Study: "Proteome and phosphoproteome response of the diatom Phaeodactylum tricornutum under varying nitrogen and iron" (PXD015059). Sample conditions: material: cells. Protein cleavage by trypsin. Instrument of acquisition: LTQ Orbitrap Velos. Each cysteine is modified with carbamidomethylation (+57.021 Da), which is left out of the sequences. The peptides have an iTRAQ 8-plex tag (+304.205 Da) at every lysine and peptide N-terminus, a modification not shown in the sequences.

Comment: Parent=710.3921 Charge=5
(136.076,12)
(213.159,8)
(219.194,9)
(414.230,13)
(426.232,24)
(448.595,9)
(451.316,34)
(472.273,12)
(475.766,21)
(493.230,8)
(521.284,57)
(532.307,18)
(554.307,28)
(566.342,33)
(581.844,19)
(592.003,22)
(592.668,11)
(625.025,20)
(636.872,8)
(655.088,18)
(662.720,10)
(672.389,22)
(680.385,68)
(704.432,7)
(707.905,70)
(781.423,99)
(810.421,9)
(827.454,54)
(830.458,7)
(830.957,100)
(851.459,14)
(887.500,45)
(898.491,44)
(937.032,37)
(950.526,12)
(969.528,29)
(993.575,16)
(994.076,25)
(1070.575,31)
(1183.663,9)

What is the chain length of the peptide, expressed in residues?
Length: 29 residues.

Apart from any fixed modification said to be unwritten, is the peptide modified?
Yes, oxidation on M14.

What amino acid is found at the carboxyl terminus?
K, that is, lysine.

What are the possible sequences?
GAGANALRTVGAAM[+15.9949]VLVLYSEITAAFNDK
Posterior probability: 0.99

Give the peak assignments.
y1 451.316
y2 566.342
y3 680.385
y4 827.454
y4^2 414.230
y5 898.491
y6 969.528
y7 1070.575
y8 1183.663
b11^2 636.872
b12^2 672.389
b13^2 707.905
b14^2 781.423
b15^2 830.957
b16^2 887.500
b17^2 937.032
b18^2 993.575
y4-NH3 810.421
VL internal 213.159
LYSE internal 493.230
imm Y 136.076
b18^2 13C 994.076

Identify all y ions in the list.
y1, y2, y3, y4, y5, y6, y7 and y8.

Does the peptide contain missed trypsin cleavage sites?
Yes: after R8 (1 in all).

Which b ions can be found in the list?
b11, b12, b13, b14, b15, b16, b17 and b18.

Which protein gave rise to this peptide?
ADP/ATP translocase (PTTT1_LOCUS19544, A0A8J9X2W8), residues 275 to 303.